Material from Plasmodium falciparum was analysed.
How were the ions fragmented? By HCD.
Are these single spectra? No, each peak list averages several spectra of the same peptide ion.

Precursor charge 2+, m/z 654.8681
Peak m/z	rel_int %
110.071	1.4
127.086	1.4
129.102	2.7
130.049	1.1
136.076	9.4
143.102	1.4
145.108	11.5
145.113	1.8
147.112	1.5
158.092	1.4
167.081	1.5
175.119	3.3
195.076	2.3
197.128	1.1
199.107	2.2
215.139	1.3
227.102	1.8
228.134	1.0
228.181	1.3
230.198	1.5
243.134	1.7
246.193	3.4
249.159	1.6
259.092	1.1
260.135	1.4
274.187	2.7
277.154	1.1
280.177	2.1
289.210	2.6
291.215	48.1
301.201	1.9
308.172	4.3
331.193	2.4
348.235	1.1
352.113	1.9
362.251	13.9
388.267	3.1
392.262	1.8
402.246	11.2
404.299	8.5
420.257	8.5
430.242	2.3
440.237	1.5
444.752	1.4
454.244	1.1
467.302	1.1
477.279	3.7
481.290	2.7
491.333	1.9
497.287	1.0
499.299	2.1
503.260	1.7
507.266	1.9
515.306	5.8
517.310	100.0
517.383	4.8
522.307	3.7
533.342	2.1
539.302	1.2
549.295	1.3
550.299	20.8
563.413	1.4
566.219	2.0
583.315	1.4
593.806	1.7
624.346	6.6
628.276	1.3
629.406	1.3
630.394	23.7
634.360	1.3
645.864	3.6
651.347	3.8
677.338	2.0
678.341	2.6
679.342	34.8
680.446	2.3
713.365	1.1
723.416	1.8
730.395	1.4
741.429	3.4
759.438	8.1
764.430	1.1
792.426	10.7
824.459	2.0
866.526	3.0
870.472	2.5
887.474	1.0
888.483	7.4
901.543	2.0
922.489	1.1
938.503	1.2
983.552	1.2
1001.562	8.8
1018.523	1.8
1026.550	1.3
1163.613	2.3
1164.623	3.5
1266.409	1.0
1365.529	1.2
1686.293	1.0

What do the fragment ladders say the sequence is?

Precursor: m/z 654.8681; charge: 2+; neutral mass: 1307.722 Da.

y ions, from the C-terminus, starting at water plus a proton (19.018):
y1 291.215: +272.197 = K(+144.10)
y2 420.257: +129.042 = E
y3 517.310: +97.053 = P
y4 630.394: +113.084 = L/I
y5 759.438: +129.044 = E
y6 888.483: +129.045 = E
y7 1001.562: +113.079 = L/I
Step from the last y ion to MH+: 307.17 = Y with the terminal +144.10

In the b series, reading runs from the N-terminus and begins at a proton (1.007):
b1 308.172: +307.165 = Y with the terminal +144.10
b3 550.299: +242.127 = a mass that would fit E + L/I
b4 679.342: +129.043 = E
b5 792.426: +113.084 = L/I
b7 1018.523: +226.097 = a mass that would fit E + P
Subtracting water and the last b ion from MH+: 272.20 = K(+144.10)

matched_peptide = (itraq4)-YLEELPEK(itraq4); calculated_mass = 1307.722 Da. Caveat: nothing in these steps tells L from I.

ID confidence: almost certain, 99%
Annotation:
y1: 291.215
y2: 420.257
y3: 517.310
y4: 630.394
y5: 759.438
y6: 888.483
y7: 1001.562
b1: 308.172
b3: 550.299
b4: 679.342
b5: 792.426
b7: 1018.523
y1-NH3: 274.187
y2-H2O: 402.246
y3-H2O: 499.299
y5-H2O: 741.429
y6-H2O: 870.472
y7-H2O: 983.552
a1: 280.177
a3: 522.307
a4: 651.347
a5: 764.430
p-H2O 2+: 645.864
int(PE-CO): 199.107
int(LE-CO): 215.139
int(PE): 227.102
int(LE): 243.134
int(EE): 259.092
Y immonium: 136.076
cleaved tag: 145.108